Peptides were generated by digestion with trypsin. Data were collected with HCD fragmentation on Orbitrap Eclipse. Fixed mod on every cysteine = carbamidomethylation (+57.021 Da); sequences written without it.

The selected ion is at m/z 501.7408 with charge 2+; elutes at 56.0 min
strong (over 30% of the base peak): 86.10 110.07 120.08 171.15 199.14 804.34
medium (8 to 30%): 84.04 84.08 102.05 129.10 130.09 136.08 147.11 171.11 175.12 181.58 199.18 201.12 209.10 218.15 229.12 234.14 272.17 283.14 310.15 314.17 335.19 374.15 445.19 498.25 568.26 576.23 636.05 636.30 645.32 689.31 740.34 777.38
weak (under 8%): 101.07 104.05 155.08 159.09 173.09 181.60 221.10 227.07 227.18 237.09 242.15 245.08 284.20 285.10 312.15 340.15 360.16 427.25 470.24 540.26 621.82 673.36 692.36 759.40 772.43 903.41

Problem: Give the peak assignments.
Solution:
* 237.09 = y2
* 374.15 = y3
* 445.19 = y4
* 576.23 = y5
* 689.31 = y6
* 804.34 = y7
* 903.41 = y8
* 199.14 = b2
* 314.17 = b3
* 427.25 = b4
* 173.09 = y2-CH4SO
* 310.15 = y3-CH4SO
* 740.34 = y7-CH4SO
* 171.15 = a2
* 201.12 = int(DL-CO)
* 209.10 = int(AH)
* 229.12 = int(DL)
* 285.10 = int(HM[Oxidation])
* 360.16 = int(DLM)
* 86.10 = immonium L/I
* 104.05 = immonium M
* 110.07 = immonium H

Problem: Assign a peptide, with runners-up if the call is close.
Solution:
#1 VVDLMAHM[Oxidation]A (confident)

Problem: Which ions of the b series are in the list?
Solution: b2, b3 and b4.

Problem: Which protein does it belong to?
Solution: Glyceraldehyde-3-phosphate dehydrogenase (GAPDH, P04406), residues 324 to 332.

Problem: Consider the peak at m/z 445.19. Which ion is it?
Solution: The peak at m/z 445.19 is y4: the last 4 residues (AHMA), charge 1+.